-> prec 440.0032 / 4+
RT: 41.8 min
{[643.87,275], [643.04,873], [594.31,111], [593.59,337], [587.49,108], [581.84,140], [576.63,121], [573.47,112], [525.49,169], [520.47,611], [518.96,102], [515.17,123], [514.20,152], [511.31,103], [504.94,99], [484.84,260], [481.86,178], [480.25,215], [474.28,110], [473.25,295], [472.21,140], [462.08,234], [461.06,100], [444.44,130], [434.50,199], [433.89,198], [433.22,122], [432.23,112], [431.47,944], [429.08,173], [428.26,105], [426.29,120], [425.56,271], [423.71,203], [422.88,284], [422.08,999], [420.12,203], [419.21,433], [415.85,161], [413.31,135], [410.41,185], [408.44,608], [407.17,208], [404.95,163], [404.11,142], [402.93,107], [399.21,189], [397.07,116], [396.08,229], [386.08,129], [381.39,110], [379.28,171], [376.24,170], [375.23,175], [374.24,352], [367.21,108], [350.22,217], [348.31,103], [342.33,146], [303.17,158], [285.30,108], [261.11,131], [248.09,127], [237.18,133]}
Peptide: (tmt)-VVSQYHELVVQAR (confidence 90%)
Mods: a TMT 6/10/11-plex tag on the N-terminus
Elemental formula: C76[13C]4H130N21[15N]O22
Theoretical neutral mass: 1755.9835 Da
Error: +0.1 ppm
Explained intensity: 15%
Cleavages seen: 4 of 12
Protein: MICOS complex subunit MIC60 (IMMT, Q16891)
Location: 354-366
Protein's organism: Homo sapiens
Stretches of unproven order: V1-V2, S3-L8, Q11-R13
Peak identities: y_3 = 374.24; b_2 = 428.26; y_4 = 473.25; y_4 M+1 = 474.28; b_8^2+ = 593.59; b_9^2+ = 643.04

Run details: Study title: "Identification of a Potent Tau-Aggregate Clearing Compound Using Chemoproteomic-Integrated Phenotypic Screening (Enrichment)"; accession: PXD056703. Sampled organism(s): Homo sapiens. The digesting enzyme was trypsin. Mass spectrometer Orbitrap Fusion Lumos, fragmentation CID. Fragment m/z values are accurate only to about 0.5.